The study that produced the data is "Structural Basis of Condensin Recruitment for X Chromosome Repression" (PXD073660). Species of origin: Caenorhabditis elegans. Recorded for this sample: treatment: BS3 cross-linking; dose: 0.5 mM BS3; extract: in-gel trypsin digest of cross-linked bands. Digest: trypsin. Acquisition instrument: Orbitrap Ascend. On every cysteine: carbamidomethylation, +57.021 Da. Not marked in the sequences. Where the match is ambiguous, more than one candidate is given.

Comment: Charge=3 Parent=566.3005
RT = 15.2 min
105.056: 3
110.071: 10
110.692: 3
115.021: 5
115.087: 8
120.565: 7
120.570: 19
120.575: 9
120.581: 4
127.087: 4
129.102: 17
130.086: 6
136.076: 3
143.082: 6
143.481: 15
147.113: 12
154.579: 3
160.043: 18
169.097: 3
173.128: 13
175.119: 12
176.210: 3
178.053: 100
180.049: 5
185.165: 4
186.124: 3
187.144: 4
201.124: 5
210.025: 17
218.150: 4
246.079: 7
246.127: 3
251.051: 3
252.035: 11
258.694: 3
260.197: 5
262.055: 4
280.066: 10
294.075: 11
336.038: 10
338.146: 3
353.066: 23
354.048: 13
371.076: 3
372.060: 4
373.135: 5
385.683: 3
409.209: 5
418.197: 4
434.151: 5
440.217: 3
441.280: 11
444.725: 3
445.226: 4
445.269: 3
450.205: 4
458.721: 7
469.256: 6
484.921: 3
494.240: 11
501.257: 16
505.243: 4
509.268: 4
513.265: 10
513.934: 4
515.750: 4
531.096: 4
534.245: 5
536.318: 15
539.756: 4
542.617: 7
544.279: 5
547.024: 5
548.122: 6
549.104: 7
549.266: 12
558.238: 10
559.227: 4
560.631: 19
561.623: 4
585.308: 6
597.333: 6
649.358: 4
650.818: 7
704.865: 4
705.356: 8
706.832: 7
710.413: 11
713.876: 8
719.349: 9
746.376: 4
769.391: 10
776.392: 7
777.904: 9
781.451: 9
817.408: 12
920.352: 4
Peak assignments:
110.07,H immonium
115.09,a2
129.10,y1-H2O
130.09,y1-NH3
143.08,b2
147.11,y1
260.20,y2
338.15,int(EAH)
450.21,b8-NH3++
458.72,b8++
494.24,b9++
542.62,y14+++
560.63,parent-NH3+++
585.31,y10++
597.33,y5
649.36,y11++
650.82,b12++
704.87,y12-H2O++
705.36,y12-NH3++
710.41,y6
713.88,y12++
719.35,b13++
769.39,y13-NH3++
777.90,y13++
781.45,y7
Potential peptides:
#1 AAQEKHNHALEAHLK (99%)
Modifications: none; Chemical formula: C73H117N25O22; Theoretical neutral mass: 1695.8805 Da; Precursor mass error: -0.5 ppm; Bonds covered: 11 of 14; Observed mass: 1695.880 Da